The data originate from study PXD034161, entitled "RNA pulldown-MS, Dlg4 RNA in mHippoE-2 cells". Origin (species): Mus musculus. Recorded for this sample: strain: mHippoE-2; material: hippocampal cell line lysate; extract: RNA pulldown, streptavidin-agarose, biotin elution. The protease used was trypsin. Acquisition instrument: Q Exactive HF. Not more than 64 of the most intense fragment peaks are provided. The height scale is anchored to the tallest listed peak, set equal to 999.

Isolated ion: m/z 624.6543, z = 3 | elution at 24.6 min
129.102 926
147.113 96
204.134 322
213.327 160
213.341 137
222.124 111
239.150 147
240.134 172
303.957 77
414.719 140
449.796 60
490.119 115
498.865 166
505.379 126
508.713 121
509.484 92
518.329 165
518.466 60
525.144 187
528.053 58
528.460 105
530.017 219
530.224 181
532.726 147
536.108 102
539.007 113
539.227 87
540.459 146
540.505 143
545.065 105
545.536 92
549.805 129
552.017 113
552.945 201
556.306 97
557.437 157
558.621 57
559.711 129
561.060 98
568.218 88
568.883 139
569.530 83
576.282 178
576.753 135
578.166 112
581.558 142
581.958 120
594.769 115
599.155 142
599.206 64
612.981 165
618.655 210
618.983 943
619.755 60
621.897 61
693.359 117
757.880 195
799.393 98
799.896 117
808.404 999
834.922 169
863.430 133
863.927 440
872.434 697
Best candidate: KQTENARPSGEKENVGK [fairly confident, 90%]
PTMs: none
Calculated monoisotopic mass: 1870.9497 Da
Explained intensity: 52%
Backbone bonds with an ion: 7 of 16
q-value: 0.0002
Organism: Mus musculus
Measured neutral mass: 1870.941 Da
Ion assignments: y15^2+ 808.404, parent-NH3^3+ 618.983, y1-H2O 129.102, y16^2+ 872.434, y16-NH3^2+ 863.927, y2 204.134, parent-H2O^3+ 618.655, y14^2+ 757.880, b2-NH3 240.134, b15^2+ 834.922, b2-H2O 239.150, b7^2+ 414.719, b16^2+ 863.430, y16^3+ 581.958, y15-NH3^2+ 799.896, y13^2+ 693.359, y15-H2O^2+ 799.393, y1 147.113